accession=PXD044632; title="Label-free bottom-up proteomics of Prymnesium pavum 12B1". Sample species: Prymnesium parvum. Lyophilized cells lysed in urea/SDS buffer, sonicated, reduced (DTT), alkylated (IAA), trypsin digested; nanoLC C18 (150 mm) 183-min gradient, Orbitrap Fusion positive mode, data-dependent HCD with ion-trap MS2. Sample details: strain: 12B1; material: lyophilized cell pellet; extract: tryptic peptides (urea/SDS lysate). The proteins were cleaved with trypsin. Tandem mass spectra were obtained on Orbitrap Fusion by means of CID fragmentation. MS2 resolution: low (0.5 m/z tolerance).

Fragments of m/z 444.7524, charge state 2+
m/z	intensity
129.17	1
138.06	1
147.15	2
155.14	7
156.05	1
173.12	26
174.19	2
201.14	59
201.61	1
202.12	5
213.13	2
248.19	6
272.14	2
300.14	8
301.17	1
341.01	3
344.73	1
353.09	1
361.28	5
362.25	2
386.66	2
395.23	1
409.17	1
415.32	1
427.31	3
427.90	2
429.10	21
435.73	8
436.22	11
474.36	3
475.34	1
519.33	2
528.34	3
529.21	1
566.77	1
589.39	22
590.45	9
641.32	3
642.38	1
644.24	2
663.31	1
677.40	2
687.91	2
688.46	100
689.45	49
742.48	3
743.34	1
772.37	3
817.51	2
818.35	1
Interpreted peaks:
- 688.46: y6
- 201.14: b2
- 689.45: y6 M+1
- 173.12: a2
- 589.39: y5
- 590.45: y5 M+1
- 435.73: precursor-H2O^2
- 300.14: b3
- 248.19: y2
- 361.28: y3
- 641.32: b6
- 474.36: y4
- 528.34: b5
- 742.48: b7
- 817.51: y7
- 362.25: y3 M+1
- 642.38: b6 M+1
- 529.21: b5 M+1
- 743.34: b7 M+1
- 818.35: y7 M+1
- 475.34: y4 M+1
First choice: AEVDILTK
Conf.: 99%
Mods: none
Elemental formula: C39H69N9O14
Mass error: -6.9 ppm
From protein: Protein kinase domain-containing protein (AB1Y20_011543, A0AB34IJG1)
Organism: Prymnesium parvum
Observed mass: 887.490 Da
Order taken from the database: none